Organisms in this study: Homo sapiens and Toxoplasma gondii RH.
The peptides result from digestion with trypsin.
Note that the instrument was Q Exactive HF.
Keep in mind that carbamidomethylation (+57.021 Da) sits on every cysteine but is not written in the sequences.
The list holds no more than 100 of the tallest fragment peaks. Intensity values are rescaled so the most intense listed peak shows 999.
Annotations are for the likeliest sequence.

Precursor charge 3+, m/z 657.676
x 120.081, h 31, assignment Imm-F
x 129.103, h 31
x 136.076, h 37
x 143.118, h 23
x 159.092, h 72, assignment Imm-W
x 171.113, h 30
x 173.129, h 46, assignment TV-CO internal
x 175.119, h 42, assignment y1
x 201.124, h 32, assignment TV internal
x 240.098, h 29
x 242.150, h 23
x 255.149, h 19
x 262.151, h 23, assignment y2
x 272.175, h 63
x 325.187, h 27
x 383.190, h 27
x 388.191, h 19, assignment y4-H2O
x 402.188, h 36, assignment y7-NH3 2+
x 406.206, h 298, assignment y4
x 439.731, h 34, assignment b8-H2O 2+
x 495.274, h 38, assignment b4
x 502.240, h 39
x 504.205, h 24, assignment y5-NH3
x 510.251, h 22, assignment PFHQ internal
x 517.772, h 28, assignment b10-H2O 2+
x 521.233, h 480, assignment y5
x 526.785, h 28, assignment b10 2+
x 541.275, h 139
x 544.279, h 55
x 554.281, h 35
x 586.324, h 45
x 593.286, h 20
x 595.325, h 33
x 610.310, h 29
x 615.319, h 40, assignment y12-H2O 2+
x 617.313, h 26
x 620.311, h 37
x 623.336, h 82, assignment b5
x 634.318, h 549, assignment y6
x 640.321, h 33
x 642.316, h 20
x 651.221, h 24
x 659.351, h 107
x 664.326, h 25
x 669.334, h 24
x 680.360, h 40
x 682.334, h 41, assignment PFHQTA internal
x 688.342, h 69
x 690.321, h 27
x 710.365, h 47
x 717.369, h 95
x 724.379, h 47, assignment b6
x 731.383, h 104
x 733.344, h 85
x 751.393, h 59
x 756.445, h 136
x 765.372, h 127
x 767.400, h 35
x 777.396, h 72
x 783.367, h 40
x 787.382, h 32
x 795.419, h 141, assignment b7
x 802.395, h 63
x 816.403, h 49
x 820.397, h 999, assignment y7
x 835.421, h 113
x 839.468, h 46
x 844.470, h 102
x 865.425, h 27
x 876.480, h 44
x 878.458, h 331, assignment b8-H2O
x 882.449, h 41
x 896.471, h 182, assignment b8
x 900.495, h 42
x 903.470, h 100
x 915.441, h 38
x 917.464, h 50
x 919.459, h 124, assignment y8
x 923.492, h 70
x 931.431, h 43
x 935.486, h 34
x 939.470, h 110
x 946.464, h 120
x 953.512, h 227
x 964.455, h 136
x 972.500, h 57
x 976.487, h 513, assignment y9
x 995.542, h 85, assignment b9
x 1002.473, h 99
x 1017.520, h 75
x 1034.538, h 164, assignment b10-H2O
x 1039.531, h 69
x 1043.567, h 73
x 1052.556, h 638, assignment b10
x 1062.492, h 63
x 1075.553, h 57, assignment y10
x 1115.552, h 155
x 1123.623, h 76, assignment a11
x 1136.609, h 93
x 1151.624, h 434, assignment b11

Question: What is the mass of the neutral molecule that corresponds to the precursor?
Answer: Result 1970.006 Da; calc: (m/z − 1.00728) × 3.

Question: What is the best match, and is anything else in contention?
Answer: LPFHQTATVGVWIDSGSR
Estimated confidence: 99%

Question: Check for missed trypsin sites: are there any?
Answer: Zero missed sites.

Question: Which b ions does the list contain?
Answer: b4, b5, b6, b7, b8, b9, b10 and b11.